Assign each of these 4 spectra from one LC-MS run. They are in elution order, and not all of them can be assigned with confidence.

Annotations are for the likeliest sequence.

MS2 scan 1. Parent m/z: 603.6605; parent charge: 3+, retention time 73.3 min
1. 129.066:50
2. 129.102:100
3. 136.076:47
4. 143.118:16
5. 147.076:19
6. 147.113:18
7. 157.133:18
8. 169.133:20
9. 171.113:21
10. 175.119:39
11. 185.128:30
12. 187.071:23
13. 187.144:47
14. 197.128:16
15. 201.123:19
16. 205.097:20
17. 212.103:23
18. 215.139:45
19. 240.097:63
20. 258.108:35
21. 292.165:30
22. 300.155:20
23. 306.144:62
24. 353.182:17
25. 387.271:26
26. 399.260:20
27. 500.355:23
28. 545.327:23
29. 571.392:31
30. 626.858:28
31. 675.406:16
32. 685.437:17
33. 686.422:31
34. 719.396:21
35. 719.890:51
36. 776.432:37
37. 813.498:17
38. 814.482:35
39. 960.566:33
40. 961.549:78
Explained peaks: 175.119 (y1) | 387.271 (y3) | 500.355 (y4) | 571.392 (y5) | 686.422 (y6) | 814.482 (y7) | 961.549 (y8) | 545.327 (y9^2+) | 626.858 (y10^2+) | 719.890 (y12^2+) | 776.432 (y13^2+) | 258.108 (b2) | 240.097 (b2-H2O) | 353.182 (b3-H2O) | 143.118 (internal-LG-CO) | 157.133 (internal-AL-CO) | 171.113 (internal-LG) | 185.128 (internal-AL) | 187.071 (internal-GE) | 292.165 (internal-YK) | 300.155 (internal-LGE) | 136.076 (immonium Y)
Best match: EQLGEYKFQN(deam)ALLVR
Assignment confidence: 0.55
Other contenders: EQLGEYKFQ(deam)NALLVR, 0.35
Too few site-determining ions to place the modification firmly.

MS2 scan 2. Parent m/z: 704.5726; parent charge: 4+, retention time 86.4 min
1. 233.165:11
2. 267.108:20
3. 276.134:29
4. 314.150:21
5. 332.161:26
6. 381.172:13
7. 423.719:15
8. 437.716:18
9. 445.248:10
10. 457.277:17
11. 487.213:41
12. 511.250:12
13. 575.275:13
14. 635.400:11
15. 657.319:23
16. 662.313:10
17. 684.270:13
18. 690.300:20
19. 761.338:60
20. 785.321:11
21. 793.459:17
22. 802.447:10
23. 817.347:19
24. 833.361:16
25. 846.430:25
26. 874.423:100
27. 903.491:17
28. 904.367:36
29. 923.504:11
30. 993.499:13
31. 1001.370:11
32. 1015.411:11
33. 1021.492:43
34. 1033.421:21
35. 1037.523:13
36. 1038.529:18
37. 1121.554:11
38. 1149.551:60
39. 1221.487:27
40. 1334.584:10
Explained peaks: 487.213 (y4) | 657.319 (y6) | 817.347 (y7) | 1033.421 (y9) | 1221.487 (y11) | 1334.584 (y12) | 833.361 (y15^2+) | 690.300 (b5) | 761.338 (b6) | 381.172 (b6^2+) | 874.423 (b7) | 437.716 (b7^2+) | 1021.492 (b8) | 511.250 (b8^2+) | 1149.551 (b9) | 575.275 (b9^2+) | 1015.411 (y9-H2O) | 846.430 (a7) | 993.499 (a8) | 1121.554 (a9) | 267.108 (internal-HE) | 276.134 (internal-FQ) | 314.150 (internal-PSF-H2O) | 332.161 (internal-PSF)
Best match: FRC(cam)PEALFQPSFLGMESC(cam)GIHETT at M+1
Assignment confidence: 0.90
Calculated mass: 2813.2611 Da

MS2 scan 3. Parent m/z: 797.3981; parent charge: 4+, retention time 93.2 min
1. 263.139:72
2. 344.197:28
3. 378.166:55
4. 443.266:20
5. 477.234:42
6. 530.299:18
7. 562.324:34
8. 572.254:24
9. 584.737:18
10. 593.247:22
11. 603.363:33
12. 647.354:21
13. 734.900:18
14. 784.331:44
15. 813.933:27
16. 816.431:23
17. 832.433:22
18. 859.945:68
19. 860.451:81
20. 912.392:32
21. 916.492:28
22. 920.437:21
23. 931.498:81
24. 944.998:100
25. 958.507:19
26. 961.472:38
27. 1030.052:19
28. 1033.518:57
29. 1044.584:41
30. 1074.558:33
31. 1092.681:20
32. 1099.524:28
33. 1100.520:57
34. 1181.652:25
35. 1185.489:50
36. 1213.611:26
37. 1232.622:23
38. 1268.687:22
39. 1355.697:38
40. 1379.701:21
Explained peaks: 263.139 (y2) | 647.354 (y5) | 860.451 (y7) | 931.498 (y8) | 1044.584 (y9) | 1181.652 (y10) | 1268.687 (y11) | 1355.697 (y12) | 734.900 (y13^2+) | 816.431 (y14^2+) | 859.945 (y15^2+) | 916.492 (y16^2+) | 944.998 (y17^2+) | 1030.052 (y19^2+) | 572.254 (b4) | 784.331 (b6) | 912.392 (b7) | 1185.489 (b10) | 593.247 (b10^2+) | 344.197 (y3-H2O) | 584.737 (b10-NH3^2+)
Best match: NWRDPDQTDGLGLSYLSSHIANVERVPF
Assignment confidence: 0.99
Calculated mass: 3185.5530 Da

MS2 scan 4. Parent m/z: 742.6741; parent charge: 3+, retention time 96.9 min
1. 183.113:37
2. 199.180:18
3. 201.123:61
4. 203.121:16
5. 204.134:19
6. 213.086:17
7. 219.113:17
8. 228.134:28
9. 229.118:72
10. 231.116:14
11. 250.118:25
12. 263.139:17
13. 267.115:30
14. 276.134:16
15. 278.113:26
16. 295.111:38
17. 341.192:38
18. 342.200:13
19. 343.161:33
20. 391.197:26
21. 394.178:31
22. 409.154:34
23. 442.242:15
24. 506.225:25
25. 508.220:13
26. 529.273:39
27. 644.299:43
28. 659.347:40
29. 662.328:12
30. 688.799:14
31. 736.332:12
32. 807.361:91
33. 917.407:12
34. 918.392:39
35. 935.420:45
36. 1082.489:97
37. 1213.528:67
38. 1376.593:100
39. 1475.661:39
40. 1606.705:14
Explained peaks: 204.134 (y2) | 341.192 (y3) | 442.242 (y4) | 529.273 (y5) | 644.299 (y6) | 807.361 (y7) | 935.420 (y8) | 1082.489 (y9) | 1213.528 (y10) | 1376.593 (y11) | 688.799 (y11^2+) | 1475.661 (y12) | 1606.705 (y13) | 229.118 (b2) | 342.200 (b3) | 917.407 (y8-H2O) | 918.392 (y8-NH3) | 201.123 (a2) | 736.332 (parent-H2O^3+) | 203.121 (internal-MV-CO) | 228.134 (internal-LN) | 231.116 (internal-MV) | 250.118 (internal-NY-CO) | 263.139 (internal-VY) | 267.115 (internal-YM-CO) | 276.134 (internal-FQ) | 278.113 (internal-NY) | 295.111 (internal-YM) | 343.161 (internal-DLN) | 391.197 (internal-LNY) | 394.178 (internal-YMV) | 409.154 (internal-NYM) | 506.225 (internal-DLNY) | 508.220 (internal-NYMV)
Best match: IDLNYMVYMFQYDSTHGK at M+1
Assignment confidence: 0.90
Calculated mass: 2223.9969 Da

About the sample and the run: The sample was prepared from Homo sapiens. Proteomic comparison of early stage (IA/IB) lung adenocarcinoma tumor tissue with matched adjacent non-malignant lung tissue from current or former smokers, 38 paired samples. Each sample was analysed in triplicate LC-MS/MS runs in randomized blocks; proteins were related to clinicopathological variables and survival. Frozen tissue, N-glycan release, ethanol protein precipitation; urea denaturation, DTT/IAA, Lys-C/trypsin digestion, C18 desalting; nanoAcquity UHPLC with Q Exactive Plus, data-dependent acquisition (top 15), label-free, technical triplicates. Recorded for this sample: material: lung tissue; clinical group: adjacent non-malignant lung tissue; method: nanoLC-MS/MS, Q Exactive Plus, data-dependent, label-free. Fragmentation | HCD.